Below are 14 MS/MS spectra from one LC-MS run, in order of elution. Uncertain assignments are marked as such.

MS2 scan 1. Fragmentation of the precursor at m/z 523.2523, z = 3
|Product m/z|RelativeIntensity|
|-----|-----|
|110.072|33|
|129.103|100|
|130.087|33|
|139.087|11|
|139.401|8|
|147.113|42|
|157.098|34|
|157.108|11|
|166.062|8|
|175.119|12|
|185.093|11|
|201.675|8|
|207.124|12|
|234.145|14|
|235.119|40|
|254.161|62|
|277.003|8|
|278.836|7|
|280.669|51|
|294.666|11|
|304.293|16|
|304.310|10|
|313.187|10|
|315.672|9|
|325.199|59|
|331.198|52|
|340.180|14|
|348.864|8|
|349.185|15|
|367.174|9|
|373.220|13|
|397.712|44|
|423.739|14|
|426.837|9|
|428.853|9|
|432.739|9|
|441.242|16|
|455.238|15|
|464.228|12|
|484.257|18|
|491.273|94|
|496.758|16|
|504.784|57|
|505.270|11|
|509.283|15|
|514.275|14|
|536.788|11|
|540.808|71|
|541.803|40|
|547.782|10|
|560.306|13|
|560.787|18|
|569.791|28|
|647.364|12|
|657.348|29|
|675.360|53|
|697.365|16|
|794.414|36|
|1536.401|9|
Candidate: RPAPSPS(ph)PHTQPSK selected as M+1
Conf.: 65%
Not ruled out: RPAPS(ph)PSPHTQPSK selected as M+1 - 30%
The doubt is over which residue is modified.
Ions assigned, taking the likeliest candidate:
147.113,y(1)
234.145,y(2)
331.198,y(3)
560.306,y(5)
697.365,y(6)
349.185,y(6)(2+)
794.414,y(7)
397.712,y(7)(2+)
254.161,b(2)
325.199,b(3)
509.283,b(5)
129.103,y(1)-H2O
130.087,y(1)-NH3
313.187,y(3)-H2O
157.098,y(3)-H2O(2+)
441.242,y(4)-H2O
340.180,y(6)-H2O(2+)
491.273,b(5)-H2O
294.666,b(6)-H2O(2+)
675.360,b(7)-H3PO4
455.238,b(9)-H3PO4(2+)
569.791,b(11)-H3PO4(2+)
185.093,int PS
207.124,int PH-CO
235.119,int PH
367.174,int HTQ
464.228,int PHTQ
110.072,imm H

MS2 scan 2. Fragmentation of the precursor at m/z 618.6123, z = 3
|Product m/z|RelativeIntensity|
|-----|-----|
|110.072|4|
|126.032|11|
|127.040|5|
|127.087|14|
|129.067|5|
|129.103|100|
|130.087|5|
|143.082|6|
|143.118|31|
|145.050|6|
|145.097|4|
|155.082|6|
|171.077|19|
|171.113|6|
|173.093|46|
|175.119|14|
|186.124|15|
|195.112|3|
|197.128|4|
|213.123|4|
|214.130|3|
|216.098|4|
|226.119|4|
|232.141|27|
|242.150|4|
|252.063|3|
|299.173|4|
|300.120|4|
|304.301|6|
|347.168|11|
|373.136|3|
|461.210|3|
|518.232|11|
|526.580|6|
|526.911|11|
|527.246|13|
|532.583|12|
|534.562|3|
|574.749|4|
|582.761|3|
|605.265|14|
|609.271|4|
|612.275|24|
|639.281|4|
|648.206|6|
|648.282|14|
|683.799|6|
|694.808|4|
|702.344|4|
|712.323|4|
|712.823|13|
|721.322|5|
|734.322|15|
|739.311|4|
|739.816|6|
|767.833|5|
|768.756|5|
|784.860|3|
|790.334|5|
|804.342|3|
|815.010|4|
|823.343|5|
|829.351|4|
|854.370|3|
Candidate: KNEN(deam)TTENKSNNDSEK selected as M+1
Conf.: 45%
Not ruled out: KN(deam)ENTTENKSNNDSEK selected as M+1 - 10%
Ions assigned, taking the likeliest candidate:
461.210,y(8)(2+)
518.232,y(9)(2+)
582.761,y(10)(2+)
683.799,y(12)(2+)
129.103,y(1)-H2O
130.087,y(1)-NH3
173.093,y(3)-H2O(2+)
226.119,b(2)-NH3
612.275,prec-H2O(3+)

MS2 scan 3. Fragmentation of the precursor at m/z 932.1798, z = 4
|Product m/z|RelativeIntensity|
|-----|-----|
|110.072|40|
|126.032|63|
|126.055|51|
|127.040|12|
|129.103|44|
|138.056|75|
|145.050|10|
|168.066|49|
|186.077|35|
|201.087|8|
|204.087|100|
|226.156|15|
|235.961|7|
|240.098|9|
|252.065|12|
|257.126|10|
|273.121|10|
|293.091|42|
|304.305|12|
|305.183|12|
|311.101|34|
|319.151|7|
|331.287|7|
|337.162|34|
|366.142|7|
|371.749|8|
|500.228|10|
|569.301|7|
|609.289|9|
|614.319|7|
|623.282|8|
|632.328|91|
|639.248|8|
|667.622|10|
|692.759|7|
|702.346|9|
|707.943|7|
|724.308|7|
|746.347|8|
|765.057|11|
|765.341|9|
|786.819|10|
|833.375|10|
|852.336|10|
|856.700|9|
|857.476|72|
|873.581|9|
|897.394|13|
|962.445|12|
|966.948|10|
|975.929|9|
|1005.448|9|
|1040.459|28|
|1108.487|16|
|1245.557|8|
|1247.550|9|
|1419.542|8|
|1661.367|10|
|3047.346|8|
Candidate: AQHYHQQSQHYQQQSAEQSGQQEEPKPTEGTK selected as M+3
Conf.: 80%
Ions assigned:
305.183,y(3)
632.328,y(6)
857.476,y(8)
337.162,b(3)
500.228,b(4)
319.151,b(5)(2+)
765.341,b(6)
1108.487,b(9)
1245.557,b(10)
623.282,b(10)(2+)
975.929,b(16)(2+)
1040.459,b(17)(2+)
129.103,y(1)-H2O
614.319,y(6)-H2O
273.121,int QSG
110.072,imm H

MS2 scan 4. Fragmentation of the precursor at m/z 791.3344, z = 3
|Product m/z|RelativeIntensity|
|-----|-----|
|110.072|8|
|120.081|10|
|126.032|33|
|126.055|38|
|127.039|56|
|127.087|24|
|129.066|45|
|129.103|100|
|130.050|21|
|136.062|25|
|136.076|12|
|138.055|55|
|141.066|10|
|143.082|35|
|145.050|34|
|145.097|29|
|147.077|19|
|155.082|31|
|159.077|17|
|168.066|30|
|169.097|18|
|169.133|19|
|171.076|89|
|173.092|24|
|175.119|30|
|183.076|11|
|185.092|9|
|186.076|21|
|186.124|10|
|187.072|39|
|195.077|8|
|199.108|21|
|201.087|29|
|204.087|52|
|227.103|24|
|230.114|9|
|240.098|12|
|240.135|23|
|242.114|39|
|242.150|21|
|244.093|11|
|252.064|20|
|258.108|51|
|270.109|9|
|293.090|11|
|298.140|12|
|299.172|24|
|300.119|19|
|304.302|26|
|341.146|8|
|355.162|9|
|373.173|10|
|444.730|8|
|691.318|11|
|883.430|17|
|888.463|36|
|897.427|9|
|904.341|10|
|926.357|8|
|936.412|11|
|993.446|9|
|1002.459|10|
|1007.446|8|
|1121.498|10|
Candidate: EEDVVISDTEN(deam)DEEAYEAWK
Conf.: 55%
Ions assigned:
129.103,y(1)-H2O
1007.446,y(8)-H2O
136.076,imm Y

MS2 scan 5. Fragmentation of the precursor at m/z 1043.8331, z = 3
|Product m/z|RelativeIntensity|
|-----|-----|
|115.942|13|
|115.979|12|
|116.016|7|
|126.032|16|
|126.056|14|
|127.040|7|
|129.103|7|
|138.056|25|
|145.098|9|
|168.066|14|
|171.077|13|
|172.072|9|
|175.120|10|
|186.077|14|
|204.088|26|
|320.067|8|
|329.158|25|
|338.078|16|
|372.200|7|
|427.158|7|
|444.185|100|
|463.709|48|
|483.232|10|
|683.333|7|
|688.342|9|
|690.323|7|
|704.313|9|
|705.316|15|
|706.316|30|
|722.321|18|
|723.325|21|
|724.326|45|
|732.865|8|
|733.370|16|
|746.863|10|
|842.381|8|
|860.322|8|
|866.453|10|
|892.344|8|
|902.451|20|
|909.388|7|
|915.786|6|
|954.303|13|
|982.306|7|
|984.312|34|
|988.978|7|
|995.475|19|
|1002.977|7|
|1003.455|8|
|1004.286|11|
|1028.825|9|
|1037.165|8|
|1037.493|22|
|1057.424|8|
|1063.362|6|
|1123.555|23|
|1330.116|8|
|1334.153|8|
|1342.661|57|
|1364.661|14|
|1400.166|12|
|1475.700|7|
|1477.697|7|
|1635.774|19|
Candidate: unknown

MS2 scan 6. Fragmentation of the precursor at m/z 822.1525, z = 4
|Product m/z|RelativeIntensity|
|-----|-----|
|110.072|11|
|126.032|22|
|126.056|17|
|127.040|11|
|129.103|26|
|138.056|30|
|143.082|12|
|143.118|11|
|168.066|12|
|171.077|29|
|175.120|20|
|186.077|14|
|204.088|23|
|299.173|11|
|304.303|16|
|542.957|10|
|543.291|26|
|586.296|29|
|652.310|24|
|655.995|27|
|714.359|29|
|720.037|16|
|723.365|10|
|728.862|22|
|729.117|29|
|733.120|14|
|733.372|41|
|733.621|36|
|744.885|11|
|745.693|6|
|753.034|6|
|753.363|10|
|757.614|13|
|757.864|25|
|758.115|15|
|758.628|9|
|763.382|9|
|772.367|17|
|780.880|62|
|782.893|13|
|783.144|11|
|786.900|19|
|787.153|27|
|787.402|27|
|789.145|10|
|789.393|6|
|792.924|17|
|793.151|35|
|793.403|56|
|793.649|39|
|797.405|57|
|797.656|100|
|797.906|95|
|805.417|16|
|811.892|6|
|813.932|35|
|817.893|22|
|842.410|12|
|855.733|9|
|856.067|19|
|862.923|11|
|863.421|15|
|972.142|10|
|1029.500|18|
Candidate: not identified

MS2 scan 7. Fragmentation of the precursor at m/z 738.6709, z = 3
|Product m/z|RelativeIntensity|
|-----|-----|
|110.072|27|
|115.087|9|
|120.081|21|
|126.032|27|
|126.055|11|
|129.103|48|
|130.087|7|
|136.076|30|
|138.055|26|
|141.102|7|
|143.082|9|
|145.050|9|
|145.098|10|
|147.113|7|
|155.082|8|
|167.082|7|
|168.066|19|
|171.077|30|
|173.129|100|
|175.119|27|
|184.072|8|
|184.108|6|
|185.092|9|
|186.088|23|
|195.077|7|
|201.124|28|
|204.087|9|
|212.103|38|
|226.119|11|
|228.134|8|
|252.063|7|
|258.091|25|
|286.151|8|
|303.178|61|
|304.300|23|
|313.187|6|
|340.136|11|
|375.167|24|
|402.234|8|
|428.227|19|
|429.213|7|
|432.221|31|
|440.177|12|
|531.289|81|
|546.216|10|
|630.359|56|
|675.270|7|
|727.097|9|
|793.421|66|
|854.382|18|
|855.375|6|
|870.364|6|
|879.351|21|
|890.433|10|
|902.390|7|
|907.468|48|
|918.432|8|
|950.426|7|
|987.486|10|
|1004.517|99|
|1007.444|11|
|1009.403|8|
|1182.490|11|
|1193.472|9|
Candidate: SLNNNNAEETTPNYVVEQR with a sodium ion in place of a proton (+21.982 Da); the site is not settled
Conf.: 90%
Ions assigned:
175.119,y(1)
303.178,y(2)
432.221,y(3)
531.289,y(4)
630.359,y(5)
793.421,y(6)
907.468,y(7)
1004.517,y(8)
950.426,y(16)(2+)
1007.444,y(17)(2+)
201.124,b(2)
429.213,b(4)
879.351,b(8)
286.151,y(2)-NH3
890.433,y(7)-NH3
987.486,y(8)-NH3
1193.472,b(11)-NH3
173.129,a(2)
184.108,int PN-CO
186.088,int NA
212.103,int PN
228.134,int LN
375.167,int PNY
136.076,imm Y

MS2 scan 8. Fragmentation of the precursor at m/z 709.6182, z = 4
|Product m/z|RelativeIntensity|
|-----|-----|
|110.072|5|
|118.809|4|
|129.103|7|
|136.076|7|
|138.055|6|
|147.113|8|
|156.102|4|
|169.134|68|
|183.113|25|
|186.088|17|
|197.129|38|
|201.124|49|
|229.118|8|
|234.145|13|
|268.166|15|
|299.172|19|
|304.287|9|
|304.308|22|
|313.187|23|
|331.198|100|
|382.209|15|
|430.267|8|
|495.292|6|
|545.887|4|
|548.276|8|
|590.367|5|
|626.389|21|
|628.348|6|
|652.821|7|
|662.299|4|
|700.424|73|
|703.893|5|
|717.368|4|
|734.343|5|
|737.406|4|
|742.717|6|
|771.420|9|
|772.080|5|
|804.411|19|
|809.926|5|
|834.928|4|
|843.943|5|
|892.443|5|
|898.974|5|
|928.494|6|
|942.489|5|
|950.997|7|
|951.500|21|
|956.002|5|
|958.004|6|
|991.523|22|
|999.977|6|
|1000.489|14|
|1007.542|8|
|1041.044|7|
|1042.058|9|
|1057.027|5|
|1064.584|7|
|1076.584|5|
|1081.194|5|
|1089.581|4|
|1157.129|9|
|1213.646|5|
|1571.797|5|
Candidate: EVPVANLIDLEHSQDRPKS(ph)PVVPSK selected as M+1
Conf.: 60%
Not ruled out: EVPVANLIDLEHS(ph)QDRPKSPVVPSK selected as M+1 - 30%
The doubt is over which residue is modified.
Ions assigned, taking the likeliest candidate:
147.113,y(1)
234.145,y(2)
331.198,y(3)
430.267,y(4)
626.389,y(6)
999.977,y(17)(2+)
229.118,b(2)
129.103,y(1)-H2O
313.187,y(3)-H2O
703.893,y(13)-H3PO4(2+)
950.997,y(17)-H3PO4(2+)
1007.542,y(18)-H3PO4(2+)
201.124,a(2)
268.166,int PVA
299.172,int ANL
382.209,int PVAN
495.292,int PVANL
110.072,imm H
951.500,y(17)-H3PO4(2+) isotope

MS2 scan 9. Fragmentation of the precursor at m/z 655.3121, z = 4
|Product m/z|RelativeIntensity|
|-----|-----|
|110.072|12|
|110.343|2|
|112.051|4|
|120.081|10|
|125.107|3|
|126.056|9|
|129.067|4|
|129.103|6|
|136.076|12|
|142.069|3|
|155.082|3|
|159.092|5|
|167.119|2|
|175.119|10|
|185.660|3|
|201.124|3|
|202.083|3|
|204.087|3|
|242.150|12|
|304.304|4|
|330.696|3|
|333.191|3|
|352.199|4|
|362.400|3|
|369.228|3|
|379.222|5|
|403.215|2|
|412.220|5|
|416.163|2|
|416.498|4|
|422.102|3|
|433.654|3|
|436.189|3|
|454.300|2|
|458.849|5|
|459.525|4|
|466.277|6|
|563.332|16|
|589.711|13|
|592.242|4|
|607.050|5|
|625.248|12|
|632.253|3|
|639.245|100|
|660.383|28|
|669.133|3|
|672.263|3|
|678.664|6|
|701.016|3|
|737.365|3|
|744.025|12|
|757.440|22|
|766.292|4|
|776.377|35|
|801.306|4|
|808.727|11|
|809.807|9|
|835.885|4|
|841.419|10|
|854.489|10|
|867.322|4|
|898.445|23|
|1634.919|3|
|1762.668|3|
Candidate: unidentified

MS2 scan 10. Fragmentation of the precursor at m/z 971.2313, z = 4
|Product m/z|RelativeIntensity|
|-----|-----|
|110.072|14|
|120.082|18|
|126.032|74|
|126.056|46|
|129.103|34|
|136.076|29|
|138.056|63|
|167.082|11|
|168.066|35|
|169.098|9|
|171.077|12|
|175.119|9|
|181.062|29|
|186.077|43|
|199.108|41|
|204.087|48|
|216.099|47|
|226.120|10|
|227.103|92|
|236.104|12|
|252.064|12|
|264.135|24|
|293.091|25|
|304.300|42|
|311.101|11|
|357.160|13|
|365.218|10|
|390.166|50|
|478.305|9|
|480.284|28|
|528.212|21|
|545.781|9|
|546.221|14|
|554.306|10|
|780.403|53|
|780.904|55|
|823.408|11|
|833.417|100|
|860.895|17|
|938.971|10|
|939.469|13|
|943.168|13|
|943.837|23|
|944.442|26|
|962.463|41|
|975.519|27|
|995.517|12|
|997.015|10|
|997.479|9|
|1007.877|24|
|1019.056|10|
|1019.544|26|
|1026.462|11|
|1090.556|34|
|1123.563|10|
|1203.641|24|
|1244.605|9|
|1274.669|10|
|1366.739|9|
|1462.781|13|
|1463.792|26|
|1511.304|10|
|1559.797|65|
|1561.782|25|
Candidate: SQPEYSS(ph)PPPPSRPGQAPPVALPGMAIKEPSSGPNFK selected as M+2
Conf.: 55%
Not ruled out: SQPEYS(ph)SPPPPSRPGQAPPVALPGMAIKEPSSGPNFK selected as M+2 - 15%; SQPEY(ph)SSPPPPSRPGQAPPVALPGMAIKEPSSGPNFK selected as M+2 - 10%
The doubt is over which residue is modified.
Ions assigned, taking the likeliest candidate:
833.417,y(8)
962.463,y(9)
1090.556,y(10)
545.781,y(10)(2+)
1203.641,y(11)
1274.669,y(12)
1559.797,y(15)
780.403,y(15)(2+)
1019.056,y(20)(2+)
943.168,y(28)(3+)
1462.781,y(29)(2+)
975.519,y(29)(3+)
1511.304,y(30)(2+)
1007.877,y(30)(3+)
216.099,b(2)
129.103,y(1)-H2O
944.442,y(9)-H2O
357.160,int PGMA
365.218,int APPV
390.166,int PEY
478.305,int PPVAL
120.082,imm F
136.076,imm Y
780.904,y(15)(2+) isotope

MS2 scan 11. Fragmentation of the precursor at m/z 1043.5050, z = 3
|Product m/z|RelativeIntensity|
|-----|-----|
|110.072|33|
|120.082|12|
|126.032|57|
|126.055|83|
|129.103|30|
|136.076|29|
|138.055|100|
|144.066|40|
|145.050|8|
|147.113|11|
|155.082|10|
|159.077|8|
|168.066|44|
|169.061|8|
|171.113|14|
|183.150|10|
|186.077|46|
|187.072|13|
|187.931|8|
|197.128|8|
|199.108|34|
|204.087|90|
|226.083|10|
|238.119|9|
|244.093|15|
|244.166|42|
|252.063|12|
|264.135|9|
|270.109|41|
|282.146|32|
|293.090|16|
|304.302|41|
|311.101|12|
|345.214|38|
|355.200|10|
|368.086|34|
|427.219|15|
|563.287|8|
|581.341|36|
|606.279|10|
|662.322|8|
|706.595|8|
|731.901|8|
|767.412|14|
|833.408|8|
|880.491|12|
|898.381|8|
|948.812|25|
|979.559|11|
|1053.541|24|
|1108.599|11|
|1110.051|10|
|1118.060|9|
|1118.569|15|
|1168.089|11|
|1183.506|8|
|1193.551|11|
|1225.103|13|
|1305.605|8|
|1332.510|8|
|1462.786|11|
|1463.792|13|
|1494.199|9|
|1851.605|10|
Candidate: DAT(ph)PTIDVEGLENETPEKEVIADHVTPK selected as M+1
Conf.: 98%
Ions assigned:
147.113,y(1)
244.166,y(2)
345.214,y(3)
581.341,y(5)
767.412,y(7)
880.491,y(8)
979.559,y(9)
1108.599,y(10)
1462.786,y(13)
731.901,y(13)(2+)
1053.541,y(19)(2+)
1118.060,y(20)(2+)
1225.103,y(22)(2+)
187.072,b(2)
368.086,b(3)
129.103,y(1)-H2O
169.061,b(2)-H2O
270.109,b(3)-H3PO4
159.077,a(2)
355.200,int PEK
427.219,int PTID
110.072,imm H
1118.569,y(20)(2+) isotope
1463.792,y(13) isotope

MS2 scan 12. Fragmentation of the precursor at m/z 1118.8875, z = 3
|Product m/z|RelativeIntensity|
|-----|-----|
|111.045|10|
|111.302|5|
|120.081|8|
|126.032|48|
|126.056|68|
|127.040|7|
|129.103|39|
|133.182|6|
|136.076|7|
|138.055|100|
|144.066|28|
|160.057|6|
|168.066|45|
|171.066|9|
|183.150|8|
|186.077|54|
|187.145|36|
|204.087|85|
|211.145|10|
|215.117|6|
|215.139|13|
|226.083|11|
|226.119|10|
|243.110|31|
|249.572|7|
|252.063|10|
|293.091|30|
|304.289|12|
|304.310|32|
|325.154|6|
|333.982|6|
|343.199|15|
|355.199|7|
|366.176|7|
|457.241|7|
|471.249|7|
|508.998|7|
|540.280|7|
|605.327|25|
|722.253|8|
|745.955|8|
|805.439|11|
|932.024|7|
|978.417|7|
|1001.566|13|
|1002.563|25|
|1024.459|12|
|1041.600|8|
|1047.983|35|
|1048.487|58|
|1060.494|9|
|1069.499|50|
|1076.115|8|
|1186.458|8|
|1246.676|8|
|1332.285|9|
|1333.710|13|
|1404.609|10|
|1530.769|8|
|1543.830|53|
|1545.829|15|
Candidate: TLQNPSS(ph)APQS(ph)PSLKIPLSGTSPVSLGQSVSK selected as M+2
Conf.: 40%
Not ruled out: TLQNPS(ph)SAPQS(ph)PSLKIPLSGTSPVSLGQSVSK selected as M+2 - 40%
The doubt is over which residue is modified.
Ions assigned, taking the likeliest candidate:
605.327,y(6)
805.439,y(8)
1001.566,y(10)
1246.676,y(13)
1333.710,y(14)
1543.830,y(16)
1041.600,y(21)(2+)
215.139,b(2)
343.199,b(3)
457.241,b(4)
129.103,y(1)-H2O
1076.115,y(22)-H3PO4(2+)
187.145,a(2)
1002.563,y(10) isotope

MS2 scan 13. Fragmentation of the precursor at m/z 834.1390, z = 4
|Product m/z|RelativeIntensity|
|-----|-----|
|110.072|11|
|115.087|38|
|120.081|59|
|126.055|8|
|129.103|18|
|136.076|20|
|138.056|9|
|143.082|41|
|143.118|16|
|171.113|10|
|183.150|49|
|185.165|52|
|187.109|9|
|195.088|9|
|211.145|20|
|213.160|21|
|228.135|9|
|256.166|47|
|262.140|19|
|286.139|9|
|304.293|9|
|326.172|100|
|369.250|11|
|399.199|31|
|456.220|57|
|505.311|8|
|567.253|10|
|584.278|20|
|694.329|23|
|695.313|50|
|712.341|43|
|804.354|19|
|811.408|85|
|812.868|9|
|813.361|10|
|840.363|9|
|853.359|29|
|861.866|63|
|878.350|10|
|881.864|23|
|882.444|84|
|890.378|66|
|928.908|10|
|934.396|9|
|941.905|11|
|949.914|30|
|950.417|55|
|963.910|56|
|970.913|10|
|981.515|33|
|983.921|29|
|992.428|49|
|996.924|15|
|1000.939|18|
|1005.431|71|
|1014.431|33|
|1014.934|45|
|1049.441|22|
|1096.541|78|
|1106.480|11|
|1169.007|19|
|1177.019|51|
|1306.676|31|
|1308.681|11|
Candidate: VLLNNDGN(deam)QQVT(ph)TEDGFTPIDVAVQQGHDK
Conf.: 20%
Not ruled out: VLLNN(deam)DGNQQVT(ph)TEDGFTPIDVAVQQGHDK - 20%; VLLN(deam)NDGNQQVT(ph)TEDGFTPIDVAVQQGHDK - 20%; VLLNNDGNQQVTTEDGFT(ph)PIDVAVQQGHDK selected as M+1 - 5%
Ions assigned, taking the likeliest candidate:
262.140,y(2)
399.199,y(3)
456.220,y(4)
584.278,y(5)
712.341,y(6)
811.408,y(7)
882.444,y(8)
981.515,y(9)
1096.541,y(10)
1306.676,y(12)
213.160,b(2)
129.103,y(1)-H2O
567.253,y(5)-NH3
694.329,y(6)-H2O
695.313,y(6)-NH3
185.165,a(2)
286.139,int DVA
326.172,int PID
110.072,imm H
120.081,imm F

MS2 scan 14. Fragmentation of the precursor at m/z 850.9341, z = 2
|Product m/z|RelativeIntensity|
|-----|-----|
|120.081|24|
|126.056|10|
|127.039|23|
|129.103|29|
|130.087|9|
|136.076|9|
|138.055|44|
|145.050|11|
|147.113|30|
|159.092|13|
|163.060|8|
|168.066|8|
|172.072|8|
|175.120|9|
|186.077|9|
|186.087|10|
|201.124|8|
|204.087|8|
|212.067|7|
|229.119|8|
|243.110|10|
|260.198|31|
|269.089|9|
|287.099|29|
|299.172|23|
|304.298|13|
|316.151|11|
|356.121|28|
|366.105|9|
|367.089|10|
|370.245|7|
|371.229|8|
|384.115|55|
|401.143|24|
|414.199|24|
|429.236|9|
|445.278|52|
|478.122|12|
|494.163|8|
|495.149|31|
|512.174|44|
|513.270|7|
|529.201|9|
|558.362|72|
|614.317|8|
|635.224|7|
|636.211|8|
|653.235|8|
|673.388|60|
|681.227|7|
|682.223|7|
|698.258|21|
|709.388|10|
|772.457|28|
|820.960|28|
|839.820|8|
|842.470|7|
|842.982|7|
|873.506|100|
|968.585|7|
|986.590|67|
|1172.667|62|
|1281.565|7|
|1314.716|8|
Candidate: NGN(deam)NQWLTVDLGQIK
Conf.: 65%
Not ruled out: N(deam)GNNQWLTVDLGQIK - 35%
The doubt is over which residue is modified.
Ions assigned, taking the likeliest candidate:
147.113,y(1)
260.198,y(2)
445.278,y(4)
558.362,y(5)
673.388,y(6)
772.457,y(7)
873.506,y(8)
986.590,y(9)
1172.667,y(10)
172.072,b(2)
287.099,b(3)
401.143,b(4)
529.201,b(5)
129.103,y(1)-H2O
130.087,y(1)-NH3
370.245,y(3)-H2O
371.229,y(3)-NH3
968.585,y(9)-H2O
269.089,b(3)-H2O
384.115,b(4)-NH3
512.174,b(5)-NH3
698.258,b(6)-NH3
186.087,int GQ
201.124,int TV
229.119,int DL
243.110,int NQ
299.172,int LGQ
316.151,int TVD
414.199,int DLGQ
429.236,int LTVD
159.092,imm W

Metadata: Source organism: Exaiptasia diaphana. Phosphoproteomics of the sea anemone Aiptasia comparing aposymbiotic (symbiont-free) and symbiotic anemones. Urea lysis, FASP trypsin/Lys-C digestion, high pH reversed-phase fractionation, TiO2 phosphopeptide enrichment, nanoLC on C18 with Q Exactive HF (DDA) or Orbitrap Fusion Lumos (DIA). Sample conditions: material: whole anemones; extract: TiO2 phosphopeptide enrichment after high pH fractionation. Proteolysis was carried out with trypsin. Which fragmentation method? HCD.